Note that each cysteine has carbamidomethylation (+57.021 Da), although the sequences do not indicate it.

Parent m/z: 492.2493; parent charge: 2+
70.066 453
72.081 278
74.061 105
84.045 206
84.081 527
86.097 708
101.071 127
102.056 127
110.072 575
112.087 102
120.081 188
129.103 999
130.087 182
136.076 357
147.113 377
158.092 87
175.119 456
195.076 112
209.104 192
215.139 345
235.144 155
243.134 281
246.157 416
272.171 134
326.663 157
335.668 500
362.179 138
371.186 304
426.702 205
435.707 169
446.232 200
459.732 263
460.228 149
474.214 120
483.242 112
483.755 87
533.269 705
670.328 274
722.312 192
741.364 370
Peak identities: 175.119 -> y1 +R, 246.157 -> y2 +A, 446.232 -> y4 +AE, 533.269 -> y5 +S, 670.328 -> y6 +H, 335.668 -> y6++, 741.364 -> y7 +A, 371.186 -> y7++, 435.707 -> y8++ +E, 243.134 -> b2 +LE, 158.092 -> y1-NH3, 326.663 -> y6-H2O++, 362.179 -> y7-H2O++, 426.702 -> y8-H2O++, 215.139 -> a2, 483.242 -> parent-H2O++, 209.104 -> AH internal, 84.045 -> immonium E-H2O, 86.097 -> immonium L/I, 102.056 -> immonium E, 110.072 -> immonium H, 112.087 -> immonium R-NH3
Putative IDs: {"LEAHSAEAR": "99%"}
Modified residues: none
Calculated monoisotopic mass: 982.4832 Da
Precursor mass error: +0.9 ppm
Bonds covered: 7 of 8
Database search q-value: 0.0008
Protein: Myb-binding protein 1A (MYBBP1A, Q9BQG0)
Species: Homo sapiens
Termini: one end was not made by the enzyme
Order not fixed by the main ion series: A6-E7

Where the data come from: The analysed material came from Homo sapiens. Sample details: material: cells; extract: anti-Flag immunoprecipitation. Cleaved with trypsin. Mass spectrometer Q Exactive HF, fragmentation HCD.